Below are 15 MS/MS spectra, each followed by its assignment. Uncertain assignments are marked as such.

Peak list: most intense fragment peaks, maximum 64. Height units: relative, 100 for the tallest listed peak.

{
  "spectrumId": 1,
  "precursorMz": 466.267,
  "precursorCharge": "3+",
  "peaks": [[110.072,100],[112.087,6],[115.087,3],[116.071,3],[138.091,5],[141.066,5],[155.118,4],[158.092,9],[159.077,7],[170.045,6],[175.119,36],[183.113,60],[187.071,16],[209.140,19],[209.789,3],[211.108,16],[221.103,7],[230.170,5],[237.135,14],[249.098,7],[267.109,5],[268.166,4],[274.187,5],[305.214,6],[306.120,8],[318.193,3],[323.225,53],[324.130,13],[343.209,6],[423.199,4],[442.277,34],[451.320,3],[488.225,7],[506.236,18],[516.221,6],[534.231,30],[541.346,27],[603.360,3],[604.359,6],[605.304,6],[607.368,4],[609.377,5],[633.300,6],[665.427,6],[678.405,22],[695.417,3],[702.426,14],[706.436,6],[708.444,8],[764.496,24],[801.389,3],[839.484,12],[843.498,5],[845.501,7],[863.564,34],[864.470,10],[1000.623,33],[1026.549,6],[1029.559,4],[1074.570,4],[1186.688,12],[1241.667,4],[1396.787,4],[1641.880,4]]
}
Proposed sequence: [TMTpro]-EVGEHVVS[Dehydrated]VR - 0.90
Protein match: Filamin-C (FLNC, Q14315)
Stretches of unproven order: E1-V2, G3-E4
Ions assigned: 175.119 [y1+] | 274.187 [y2+] | 343.209 [y3+] | 442.277 [y4+] | 541.346 [y5+] | 678.405 [y6+] | 864.470 [y8+] | 158.092 [y1-NH3+] | 1396.787 [p+] | 268.166 [internal-VVS[Dehydrated]] | 306.120 [internal-GEH-H2O] | 324.130 [internal-GEH] | 423.199 [internal-VGEH] | 110.072 [imm. H] | 112.087 [imm. R-NH3] | 305.214 [intact tag]

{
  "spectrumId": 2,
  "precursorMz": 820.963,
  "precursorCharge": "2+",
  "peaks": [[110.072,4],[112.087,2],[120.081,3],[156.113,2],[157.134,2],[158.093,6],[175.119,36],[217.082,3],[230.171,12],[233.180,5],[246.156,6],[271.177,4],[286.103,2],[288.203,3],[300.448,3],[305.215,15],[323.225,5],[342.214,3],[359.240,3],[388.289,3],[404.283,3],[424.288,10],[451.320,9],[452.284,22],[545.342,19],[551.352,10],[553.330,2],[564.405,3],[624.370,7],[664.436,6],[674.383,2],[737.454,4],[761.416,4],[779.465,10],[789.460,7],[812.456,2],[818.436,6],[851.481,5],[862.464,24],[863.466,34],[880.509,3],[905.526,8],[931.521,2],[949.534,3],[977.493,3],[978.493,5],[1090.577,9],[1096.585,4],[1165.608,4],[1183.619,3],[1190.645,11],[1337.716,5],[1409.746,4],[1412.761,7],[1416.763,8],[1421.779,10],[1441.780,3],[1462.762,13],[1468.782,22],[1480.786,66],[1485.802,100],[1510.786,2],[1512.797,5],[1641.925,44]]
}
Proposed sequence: [TMTpro]-FVLDTSESVALR - 0.99
Protein match: Collagen alpha-1(VI) chain (COL6A1, P12109)
Stretches of unproven order: none
Ions assigned: 175.119 [y1+] | 288.203 [y2+] | 359.240 [y3+] | 545.342 [y5+] | 674.383 [y6+] | 761.416 [y7+] | 862.464 [y8+] | 977.493 [y9+] | 1090.577 [y10+] | 452.284 [b1+] | 551.352 [b2+] | 664.436 [b3+] | 779.465 [b4+] | 880.509 [b5+] | 1096.585 [b7+] | 1183.619 [b8+] | 158.093 [y1-NH3+] | 271.177 [y2-NH3+] | 342.214 [y3-NH3+] | 949.534 [b6-H2O+] | 1165.608 [b8-H2O+] | 424.288 [a1+] | 812.456 [p-NH3++] | 112.087 [imm. R-NH3] | 120.081 [imm. F] | 305.215 [intact tag]

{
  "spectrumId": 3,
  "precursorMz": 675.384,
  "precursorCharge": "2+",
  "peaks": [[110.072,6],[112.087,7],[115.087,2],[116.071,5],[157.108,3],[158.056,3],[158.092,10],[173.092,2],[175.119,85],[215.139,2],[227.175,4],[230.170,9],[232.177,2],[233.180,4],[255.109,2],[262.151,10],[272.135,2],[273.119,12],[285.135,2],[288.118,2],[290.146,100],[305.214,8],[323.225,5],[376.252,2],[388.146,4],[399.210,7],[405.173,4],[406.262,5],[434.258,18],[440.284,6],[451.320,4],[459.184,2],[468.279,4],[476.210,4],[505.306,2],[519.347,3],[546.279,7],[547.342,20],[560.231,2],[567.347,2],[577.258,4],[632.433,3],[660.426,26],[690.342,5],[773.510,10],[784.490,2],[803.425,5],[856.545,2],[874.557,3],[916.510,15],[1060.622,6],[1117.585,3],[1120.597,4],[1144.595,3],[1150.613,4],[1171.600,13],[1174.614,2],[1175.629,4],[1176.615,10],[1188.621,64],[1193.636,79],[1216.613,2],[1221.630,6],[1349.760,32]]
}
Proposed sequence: [TMTpro]-Q[Deamidated]LLLTADDR - 0.99
Protein match: Fructose-bisphosphate aldolase A (ALDOA, P04075)
Stretches of unproven order: none
Ions assigned: 175.119 [y1+] | 290.146 [y2+] | 405.173 [y3+] | 476.210 [y4+] | 577.258 [y5+] | 690.342 [y6+] | 803.425 [y7+] | 916.510 [y8+] | 434.258 [b1+] | 547.342 [b2+] | 660.426 [b3+] | 773.510 [b4+] | 874.557 [b5+] | 1060.622 [b7+] | 157.108 [y1-H2O+] | 158.092 [y1-NH3+] | 272.135 [y2-H2O+] | 273.119 [y2-NH3+] | 388.146 [y3-NH3+] | 459.184 [y4-NH3+] | 560.231 [y5-NH3+] | 856.545 [b5-H2O+] | 406.262 [a1+] | 519.347 [a2+] | 632.433 [a3+] | 1349.760 [p+] | 173.092 [internal-TA] | 215.139 [internal-LT] | 227.175 [internal-LL] | 288.118 [internal-TAD] | 112.087 [imm. R-NH3] | 305.214 [intact tag]

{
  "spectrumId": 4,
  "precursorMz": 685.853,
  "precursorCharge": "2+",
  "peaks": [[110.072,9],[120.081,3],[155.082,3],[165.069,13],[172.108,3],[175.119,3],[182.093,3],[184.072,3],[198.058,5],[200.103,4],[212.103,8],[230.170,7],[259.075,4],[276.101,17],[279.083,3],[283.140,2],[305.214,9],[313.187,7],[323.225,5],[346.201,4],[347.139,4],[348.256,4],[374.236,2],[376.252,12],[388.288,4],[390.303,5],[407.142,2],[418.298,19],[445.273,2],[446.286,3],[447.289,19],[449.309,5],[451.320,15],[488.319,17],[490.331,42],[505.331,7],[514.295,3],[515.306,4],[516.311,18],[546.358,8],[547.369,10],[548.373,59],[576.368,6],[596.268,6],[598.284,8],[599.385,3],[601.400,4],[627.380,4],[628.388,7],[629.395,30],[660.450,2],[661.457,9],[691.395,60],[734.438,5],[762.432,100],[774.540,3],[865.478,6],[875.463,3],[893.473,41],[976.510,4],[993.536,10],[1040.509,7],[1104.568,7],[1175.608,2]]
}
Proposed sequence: [TMTpro]-ISADAMM[Oxidation]QAL - 0.99
Protein match: Troponin I, cardiac muscle (TNNI3, P19429)
Stretches of unproven order: Q8-L10
Ions assigned: 418.298 [b1+] | 505.331 [b2+] | 576.368 [b3+] | 691.395 [b4+] | 762.432 [b5+] | 893.473 [b6+] | 1040.509 [b7+] | 313.187 [y3-H2O+] | 875.463 [b6-H2O+] | 976.510 [b7-CH4SO+] | 1104.568 [b8-CH4SO+] | 1175.608 [b9-CH4SO+] | 390.303 [a1+] | 548.373 [a3+] | 734.438 [a5+] | 865.478 [a6+] | 172.108 [internal-QA-CO] | 200.103 [internal-QA] | 276.101 [internal-M[Oxidation]Q] | 279.083 [internal-MM[Oxidation]] | 347.139 [internal-M[Oxidation]QA] | 407.142 [internal-MM[Oxidation]Q] | 305.214 [intact tag]

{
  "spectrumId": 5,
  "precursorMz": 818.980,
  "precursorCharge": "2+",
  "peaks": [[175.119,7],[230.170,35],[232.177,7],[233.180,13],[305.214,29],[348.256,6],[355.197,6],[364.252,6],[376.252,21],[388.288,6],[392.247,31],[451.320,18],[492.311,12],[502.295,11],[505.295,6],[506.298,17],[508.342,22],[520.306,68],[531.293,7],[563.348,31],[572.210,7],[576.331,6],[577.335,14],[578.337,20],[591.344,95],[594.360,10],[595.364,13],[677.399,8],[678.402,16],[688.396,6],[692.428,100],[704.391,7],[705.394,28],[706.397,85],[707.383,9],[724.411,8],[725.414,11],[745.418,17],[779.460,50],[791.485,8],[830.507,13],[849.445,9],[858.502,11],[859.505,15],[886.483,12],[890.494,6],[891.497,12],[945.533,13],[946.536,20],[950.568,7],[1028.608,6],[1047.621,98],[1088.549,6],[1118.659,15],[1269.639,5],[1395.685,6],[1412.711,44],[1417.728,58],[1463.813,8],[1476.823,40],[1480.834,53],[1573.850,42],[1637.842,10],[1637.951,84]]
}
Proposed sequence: [TMTpro]-SQAPGLSPSGK[TMTpro] - 0.99
Protein match: Hydroxyacid-oxoacid transhydrogenase, mitochondrial (ADHFE1, Q8IWW8)
Stretches of unproven order: P8-S9
Ions assigned: 451.320 [y1+] | 508.342 [y2+] | 692.428 [y4+] | 779.460 [y5+] | 392.247 [b1+] | 520.306 [b2+] | 591.344 [b3+] | 688.396 [b4+] | 745.418 [b5+] | 858.502 [b6+] | 945.533 [b7+] | 1028.608 [y8-H2O+] | 502.295 [b2-H2O+] | 364.252 [a1+] | 492.311 [a2+] | 563.348 [a3+] | 830.507 [a6+] | 355.197 [internal-PGLS] | 305.214 [intact tag]

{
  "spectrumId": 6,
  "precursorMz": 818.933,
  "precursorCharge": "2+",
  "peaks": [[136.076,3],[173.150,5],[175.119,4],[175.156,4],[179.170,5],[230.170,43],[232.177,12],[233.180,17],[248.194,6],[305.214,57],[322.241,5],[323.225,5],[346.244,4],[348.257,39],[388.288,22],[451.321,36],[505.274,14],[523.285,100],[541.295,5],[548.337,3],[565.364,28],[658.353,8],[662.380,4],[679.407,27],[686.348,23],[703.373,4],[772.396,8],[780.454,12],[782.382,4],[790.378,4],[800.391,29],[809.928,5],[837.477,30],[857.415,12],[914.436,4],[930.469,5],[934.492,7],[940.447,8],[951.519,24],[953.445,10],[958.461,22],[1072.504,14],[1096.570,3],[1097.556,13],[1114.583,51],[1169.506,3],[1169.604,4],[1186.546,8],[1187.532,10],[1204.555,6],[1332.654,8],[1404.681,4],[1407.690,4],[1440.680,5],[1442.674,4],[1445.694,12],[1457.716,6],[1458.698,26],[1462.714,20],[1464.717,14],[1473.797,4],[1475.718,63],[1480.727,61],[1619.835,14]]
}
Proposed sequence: [TMTpro]-W[Dioxidation]YNGTNNK[TMTpro] - 0.90
Protein match: Aspartate aminotransferase, cytoplasmic (GOT1, P17174)
Stretches of unproven order: none
Ions assigned: 451.321 [y1+] | 565.364 [y2+] | 679.407 [y3+] | 780.454 [y4+] | 837.477 [y5+] | 951.519 [y6+] | 1114.583 [y7+] | 523.285 [b1+] | 686.348 [b2+] | 800.391 [b3+] | 857.415 [b4+] | 958.461 [b5+] | 1072.504 [b6+] | 1186.546 [b7+] | 548.337 [y2-NH3+] | 662.380 [y3-NH3+] | 934.492 [y6-NH3+] | 1096.570 [y7-H2O+] | 1097.556 [y7-NH3+] | 782.382 [b3-H2O+] | 940.447 [b5-H2O+] | 658.353 [a2+] | 772.396 [a3+] | 930.469 [a5+] | 809.928 [p-H2O++] | 136.076 [imm. Y] | 305.214 [intact tag]

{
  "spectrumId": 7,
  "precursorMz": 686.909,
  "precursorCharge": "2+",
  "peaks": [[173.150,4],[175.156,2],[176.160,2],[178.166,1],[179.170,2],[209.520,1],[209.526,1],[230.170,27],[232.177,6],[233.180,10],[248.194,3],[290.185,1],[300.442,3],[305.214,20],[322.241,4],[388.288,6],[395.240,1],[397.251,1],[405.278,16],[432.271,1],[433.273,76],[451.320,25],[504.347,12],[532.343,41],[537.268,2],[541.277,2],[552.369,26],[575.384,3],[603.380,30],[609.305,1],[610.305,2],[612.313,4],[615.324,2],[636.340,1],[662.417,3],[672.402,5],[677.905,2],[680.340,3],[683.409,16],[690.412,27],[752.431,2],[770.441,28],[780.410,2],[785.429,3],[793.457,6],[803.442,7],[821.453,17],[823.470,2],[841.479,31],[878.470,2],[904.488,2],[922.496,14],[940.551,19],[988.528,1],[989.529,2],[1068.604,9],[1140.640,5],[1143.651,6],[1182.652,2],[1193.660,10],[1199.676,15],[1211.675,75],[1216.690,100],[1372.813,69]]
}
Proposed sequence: [TMTpro]-QVASMTK[TMTpro] - 0.99
Protein match: Fatty acid-binding protein, heart (FABP3, P05413)
Stretches of unproven order: none
Ions assigned: 451.320 [y1+] | 552.369 [y2+] | 683.409 [y3+] | 770.441 [y4+] | 841.479 [y5+] | 940.551 [y6+] | 433.273 [b1+] | 532.343 [b2+] | 603.380 [b3+] | 690.412 [b4+] | 821.453 [b5+] | 922.496 [b6+] | 752.431 [y4-H2O+] | 823.470 [y5-H2O+] | 672.402 [b4-H2O+] | 803.442 [b5-H2O+] | 904.488 [b6-H2O+] | 405.278 [a1+] | 504.347 [a2+] | 575.384 [a3+] | 662.417 [a4+] | 793.457 [a5+] | 677.905 [p-H2O++] | 1372.813 [p+] | 305.214 [intact tag]

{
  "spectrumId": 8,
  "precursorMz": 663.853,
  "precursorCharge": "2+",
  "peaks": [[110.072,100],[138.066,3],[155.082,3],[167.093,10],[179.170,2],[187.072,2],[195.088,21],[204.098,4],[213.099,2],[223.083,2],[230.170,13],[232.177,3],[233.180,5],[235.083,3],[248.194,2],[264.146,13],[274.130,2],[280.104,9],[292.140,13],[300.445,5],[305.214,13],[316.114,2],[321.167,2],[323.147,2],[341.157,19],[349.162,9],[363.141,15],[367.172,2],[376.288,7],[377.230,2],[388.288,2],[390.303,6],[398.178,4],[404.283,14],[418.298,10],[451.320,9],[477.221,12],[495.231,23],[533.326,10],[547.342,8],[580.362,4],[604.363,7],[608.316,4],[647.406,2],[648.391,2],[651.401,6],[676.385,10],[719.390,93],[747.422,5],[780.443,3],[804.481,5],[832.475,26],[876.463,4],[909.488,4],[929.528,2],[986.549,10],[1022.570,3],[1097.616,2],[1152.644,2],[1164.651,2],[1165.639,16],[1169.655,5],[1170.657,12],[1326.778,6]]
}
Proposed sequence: [TMTpro]-VEADIPGHGQ - 0.99
Protein match: Myoglobin (MB, P02144)
Stretches of unproven order: G9-Q10
Ions assigned: 204.098 [y2+] | 341.157 [y3+] | 398.178 [y4+] | 495.231 [y5+] | 608.316 [y6+] | 404.283 [b1+] | 533.326 [b2+] | 604.363 [b3+] | 719.390 [b4+] | 832.475 [b5+] | 929.528 [b6+] | 986.549 [b7+] | 187.072 [y2-NH3+] | 323.147 [y3-H2O+] | 376.288 [a1+] | 804.481 [a5+] | 155.082 [internal-PG] | 167.093 [internal-GH-CO] | 195.088 [internal-GH] | 292.140 [internal-PGH] | 316.114 [internal-EAD] | 349.162 [internal-PGHG] | 110.072 [imm. H] | 305.214 [intact tag]

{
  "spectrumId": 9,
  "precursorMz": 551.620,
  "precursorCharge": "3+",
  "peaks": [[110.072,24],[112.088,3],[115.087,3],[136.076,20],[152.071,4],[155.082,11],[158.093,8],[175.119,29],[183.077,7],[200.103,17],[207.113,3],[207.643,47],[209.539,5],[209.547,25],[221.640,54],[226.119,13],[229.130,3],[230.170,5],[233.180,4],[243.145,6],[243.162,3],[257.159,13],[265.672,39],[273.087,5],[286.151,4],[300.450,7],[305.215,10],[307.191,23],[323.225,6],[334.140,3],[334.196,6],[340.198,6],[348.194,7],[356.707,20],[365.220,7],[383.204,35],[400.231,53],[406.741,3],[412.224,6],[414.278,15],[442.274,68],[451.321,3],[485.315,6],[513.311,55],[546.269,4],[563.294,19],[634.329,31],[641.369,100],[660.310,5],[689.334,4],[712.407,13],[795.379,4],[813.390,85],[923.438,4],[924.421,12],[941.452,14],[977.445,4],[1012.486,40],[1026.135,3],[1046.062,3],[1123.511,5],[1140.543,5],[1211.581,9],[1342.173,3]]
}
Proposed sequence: no reliable match

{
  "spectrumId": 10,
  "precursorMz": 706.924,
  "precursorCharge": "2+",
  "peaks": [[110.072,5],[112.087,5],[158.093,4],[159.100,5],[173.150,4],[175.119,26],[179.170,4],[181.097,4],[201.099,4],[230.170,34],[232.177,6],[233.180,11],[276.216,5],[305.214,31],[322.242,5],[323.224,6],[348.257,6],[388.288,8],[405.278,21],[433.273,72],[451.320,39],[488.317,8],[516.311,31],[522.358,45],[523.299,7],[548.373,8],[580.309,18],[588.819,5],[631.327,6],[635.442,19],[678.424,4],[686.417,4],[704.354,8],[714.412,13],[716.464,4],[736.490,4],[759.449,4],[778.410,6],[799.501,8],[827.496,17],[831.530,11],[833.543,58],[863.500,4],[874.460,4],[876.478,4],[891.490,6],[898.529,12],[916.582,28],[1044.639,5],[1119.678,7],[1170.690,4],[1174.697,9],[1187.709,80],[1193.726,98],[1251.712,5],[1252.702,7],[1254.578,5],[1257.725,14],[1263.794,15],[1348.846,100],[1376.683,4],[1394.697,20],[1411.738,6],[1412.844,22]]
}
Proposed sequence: [TMTpro]-QM[Oxidation]PTIAK[TMTpro] - 0.99
Protein match: Ryanodine receptor 2 (RYR2, Q92736)
Stretches of unproven order: none
Ions assigned: 451.320 [y1+] | 522.358 [y2+] | 635.442 [y3+] | 736.490 [y4+] | 833.543 [y5+] | 433.273 [b1+] | 580.309 [b2+] | 778.410 [b4+] | 891.490 [b5+] | 916.582 [y6-CH4SO+] | 516.311 [b2-CH4SO+] | 714.412 [b4-CH4SO+] | 827.496 [b5-CH4SO+] | 874.460 [b5-NH3+] | 898.529 [b6-CH4SO+] | 405.278 [a1+] | 863.500 [a5+] | 1412.844 [p+] | 305.214 [intact tag]

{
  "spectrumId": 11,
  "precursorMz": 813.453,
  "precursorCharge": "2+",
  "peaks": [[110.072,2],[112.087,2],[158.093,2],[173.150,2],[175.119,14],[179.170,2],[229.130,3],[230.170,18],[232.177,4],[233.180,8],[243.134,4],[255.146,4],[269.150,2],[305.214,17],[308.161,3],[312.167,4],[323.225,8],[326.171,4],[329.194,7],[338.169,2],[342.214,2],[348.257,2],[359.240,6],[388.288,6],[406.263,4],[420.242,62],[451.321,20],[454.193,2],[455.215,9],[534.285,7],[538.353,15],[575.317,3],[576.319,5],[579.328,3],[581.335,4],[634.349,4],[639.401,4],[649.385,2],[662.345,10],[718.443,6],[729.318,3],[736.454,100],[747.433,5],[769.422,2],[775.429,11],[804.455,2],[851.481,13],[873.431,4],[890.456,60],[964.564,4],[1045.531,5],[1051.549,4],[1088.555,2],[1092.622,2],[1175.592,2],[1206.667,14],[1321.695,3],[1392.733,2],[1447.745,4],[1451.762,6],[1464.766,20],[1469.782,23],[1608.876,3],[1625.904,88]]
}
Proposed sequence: [TMTpro]-N[Deamidated]NQLDPTSK[TMTpro] - 0.99
Protein match: Acylglycerol kinase, mitochondrial (AGK, Q53H12)
Stretches of unproven order: none
Ions assigned: 451.321 [y1+] | 538.353 [y2+] | 639.401 [y3+] | 736.454 [y4+] | 851.481 [y5+] | 964.564 [y6+] | 1092.622 [y7+] | 1206.667 [y8+] | 420.242 [b1+] | 534.285 [b2+] | 662.345 [b3+] | 775.429 [b4+] | 890.456 [b5+] | 1088.555 [b7+] | 1175.592 [b8+] | 718.443 [y4-H2O+] | 873.431 [b5-NH3+] | 634.349 [a3+] | 747.433 [a4+] | 804.455 [p-H2O++] | 1625.904 [p+] | 326.171 [internal-LDP] | 305.214 [intact tag]

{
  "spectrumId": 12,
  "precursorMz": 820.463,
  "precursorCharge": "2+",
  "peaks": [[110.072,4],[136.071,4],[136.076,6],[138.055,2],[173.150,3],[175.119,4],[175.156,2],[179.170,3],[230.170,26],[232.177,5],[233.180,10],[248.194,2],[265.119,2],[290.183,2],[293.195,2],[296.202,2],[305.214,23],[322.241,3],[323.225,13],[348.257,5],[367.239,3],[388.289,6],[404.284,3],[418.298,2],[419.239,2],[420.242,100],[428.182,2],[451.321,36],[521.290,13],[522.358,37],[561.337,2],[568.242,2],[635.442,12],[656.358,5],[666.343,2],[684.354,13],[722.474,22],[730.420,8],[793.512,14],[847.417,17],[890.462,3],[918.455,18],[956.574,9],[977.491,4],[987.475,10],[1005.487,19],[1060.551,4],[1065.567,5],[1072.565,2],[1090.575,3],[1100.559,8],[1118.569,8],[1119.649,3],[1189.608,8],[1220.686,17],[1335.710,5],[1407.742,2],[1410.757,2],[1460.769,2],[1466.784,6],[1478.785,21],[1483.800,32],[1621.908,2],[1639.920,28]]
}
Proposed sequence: [TMTpro]-N[Deamidated]TYYASIAK[TMTpro] - 0.99
Protein match: Medium-chain specific acyl-CoA dehydrogenase, mitochondrial (ACADM, P11310)
Stretches of unproven order: none
Ions assigned: 451.321 [y1+] | 522.358 [y2+] | 635.442 [y3+] | 722.474 [y4+] | 793.512 [y5+] | 956.574 [y6+] | 1119.649 [y7+] | 1220.686 [y8+] | 420.242 [b1+] | 521.290 [b2+] | 684.354 [b3+] | 847.417 [b4+] | 918.455 [b5+] | 1005.487 [b6+] | 1118.569 [b7+] | 1189.608 [b8+] | 666.343 [b3-H2O+] | 987.475 [b6-H2O+] | 1100.559 [b7-H2O+] | 656.358 [a3+] | 890.462 [a5+] | 977.491 [a6+] | 1090.575 [a7+] | 1639.920 [p+] | 265.119 [internal-TY] | 428.182 [internal-TYY] | 136.076 [imm. Y] | 305.214 [intact tag]

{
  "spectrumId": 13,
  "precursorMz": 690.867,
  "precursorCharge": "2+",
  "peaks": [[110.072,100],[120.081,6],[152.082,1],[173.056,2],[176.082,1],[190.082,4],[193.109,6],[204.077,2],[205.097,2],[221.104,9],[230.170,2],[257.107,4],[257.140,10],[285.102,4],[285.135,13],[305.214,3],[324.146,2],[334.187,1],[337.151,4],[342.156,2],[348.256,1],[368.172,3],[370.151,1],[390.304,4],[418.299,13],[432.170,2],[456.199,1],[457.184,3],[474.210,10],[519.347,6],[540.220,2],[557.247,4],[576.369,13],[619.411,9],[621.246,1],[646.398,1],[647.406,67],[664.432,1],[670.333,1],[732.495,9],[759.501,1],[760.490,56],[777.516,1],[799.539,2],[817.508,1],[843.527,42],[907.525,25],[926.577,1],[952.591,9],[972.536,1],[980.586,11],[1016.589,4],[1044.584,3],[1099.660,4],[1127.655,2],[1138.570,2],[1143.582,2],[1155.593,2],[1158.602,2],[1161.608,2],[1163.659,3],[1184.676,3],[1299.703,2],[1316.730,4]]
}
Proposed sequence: [TMTpro]-LTGAIM[Oxidation]HFGN - 0.99
Stretches of unproven order: G9-N10
Ions assigned: 190.082 [y2+] | 337.151 [y3+] | 474.210 [y4+] | 621.246 [y5+] | 418.299 [b1+] | 519.347 [b2+] | 576.369 [b3+] | 647.406 [b4+] | 760.490 [b5+] | 907.525 [b6+] | 1044.584 [b7+] | 173.056 [y2-NH3+] | 456.199 [y4-H2O+] | 457.184 [y4-NH3+] | 557.247 [y5-CH4SO+] | 670.333 [y6-CH4SO+] | 843.527 [b6-CH4SO+] | 980.586 [b7-CH4SO+] | 1127.655 [b8-CH4SO+] | 1184.676 [b9-CH4SO+] | 390.304 [a1+] | 619.411 [a4+] | 732.495 [a5+] | 1016.589 [a7+] | 205.097 [internal-FG] | 257.107 [internal-M[Oxidation]H-CO] | 257.140 [internal-HF-CO] | 285.102 [internal-M[Oxidation]H] | 285.135 [internal-HF] | 342.156 [internal-HFG] | 432.170 [internal-M[Oxidation]HF] | 110.072 [imm. H] | 120.081 [imm. F] | 305.214 [intact tag]

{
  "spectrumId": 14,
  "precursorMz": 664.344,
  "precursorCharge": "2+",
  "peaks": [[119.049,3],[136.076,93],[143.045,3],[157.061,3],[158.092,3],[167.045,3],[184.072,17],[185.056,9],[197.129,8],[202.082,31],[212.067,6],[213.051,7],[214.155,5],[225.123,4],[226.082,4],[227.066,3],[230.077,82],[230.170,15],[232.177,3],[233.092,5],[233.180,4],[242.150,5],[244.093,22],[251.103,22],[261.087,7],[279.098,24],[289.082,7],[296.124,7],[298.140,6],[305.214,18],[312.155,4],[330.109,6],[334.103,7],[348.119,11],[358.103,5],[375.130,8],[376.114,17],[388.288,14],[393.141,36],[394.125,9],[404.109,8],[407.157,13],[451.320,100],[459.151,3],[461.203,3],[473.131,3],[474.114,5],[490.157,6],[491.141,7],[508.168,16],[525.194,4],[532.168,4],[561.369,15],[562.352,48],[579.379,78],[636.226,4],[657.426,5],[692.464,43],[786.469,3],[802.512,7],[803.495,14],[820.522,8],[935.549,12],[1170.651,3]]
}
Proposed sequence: NDYDQLQK[TMTpro] - 0.99
Protein match: Desmoplakin (DSP, P15924)
Stretches of unproven order: N1-D2
Ions assigned: 451.320 [y1+] | 579.379 [y2+] | 692.464 [y3+] | 820.522 [y4+] | 935.549 [y5+] | 230.077 [b2+] | 393.141 [b3+] | 508.168 [b4+] | 636.226 [b5+] | 561.369 [y2-H2O+] | 562.352 [y2-NH3+] | 802.512 [y4-H2O+] | 803.495 [y4-NH3+] | 212.067 [b2-H2O+] | 213.051 [b2-NH3+] | 375.130 [b3-H2O+] | 376.114 [b3-NH3+] | 490.157 [b4-H2O+] | 491.141 [b4-NH3+] | 202.082 [a2+] | 214.155 [internal-QL-CO] | 242.150 [internal-QL] | 244.093 [internal-DQ] | 251.103 [internal-DY-CO] | 279.098 [internal-DY] | 394.125 [internal-DYD] | 407.157 [internal-YDQ] | 136.076 [imm. Y] | 305.214 [intact tag]

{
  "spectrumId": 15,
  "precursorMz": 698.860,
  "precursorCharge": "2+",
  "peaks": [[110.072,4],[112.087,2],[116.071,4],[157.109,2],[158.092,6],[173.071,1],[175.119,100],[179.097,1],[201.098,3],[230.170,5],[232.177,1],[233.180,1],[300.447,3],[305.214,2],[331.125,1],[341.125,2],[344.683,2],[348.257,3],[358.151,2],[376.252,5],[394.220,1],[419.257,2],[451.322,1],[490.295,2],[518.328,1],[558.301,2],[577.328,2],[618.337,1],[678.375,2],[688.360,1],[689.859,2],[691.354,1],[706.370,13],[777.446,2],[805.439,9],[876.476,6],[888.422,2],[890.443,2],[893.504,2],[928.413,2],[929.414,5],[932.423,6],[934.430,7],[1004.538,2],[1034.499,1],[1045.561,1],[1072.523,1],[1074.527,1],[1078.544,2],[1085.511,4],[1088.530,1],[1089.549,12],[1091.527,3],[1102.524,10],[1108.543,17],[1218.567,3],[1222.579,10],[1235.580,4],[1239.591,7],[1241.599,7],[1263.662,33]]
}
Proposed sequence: [TMTpro]-ANSEVAQW[Dioxidation]R - 0.90
Stretches of unproven order: none
Ions assigned: 175.119 [y1+] | 691.354 [y5+] | 376.252 [b1+] | 490.295 [b2+] | 577.328 [b3+] | 706.370 [b4+] | 805.439 [b5+] | 876.476 [b6+] | 1004.538 [b7+] | 157.109 [y1-H2O+] | 158.092 [y1-NH3+] | 688.360 [b4-H2O+] | 348.257 [a1+] | 678.375 [a4+] | 777.446 [a5+] | 689.859 [p-H2O++] | 331.125 [internal-NSE] | 112.087 [imm. R-NH3] | 305.214 [intact tag]

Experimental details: The analysed material came from Homo sapiens. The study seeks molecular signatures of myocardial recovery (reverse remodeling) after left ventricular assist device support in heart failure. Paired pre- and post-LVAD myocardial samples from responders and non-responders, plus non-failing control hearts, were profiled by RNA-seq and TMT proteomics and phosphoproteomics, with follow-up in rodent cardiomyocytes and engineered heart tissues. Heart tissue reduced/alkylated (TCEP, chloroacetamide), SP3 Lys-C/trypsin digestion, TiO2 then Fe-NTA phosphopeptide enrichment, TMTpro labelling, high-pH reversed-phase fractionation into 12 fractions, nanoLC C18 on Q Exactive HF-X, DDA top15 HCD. Digestion enzyme: trypsin. Spectrometer: Q Exactive HF-X. The peak lists were processed by MaxQuant, which moves fragments of known charge to their 1+ m/z.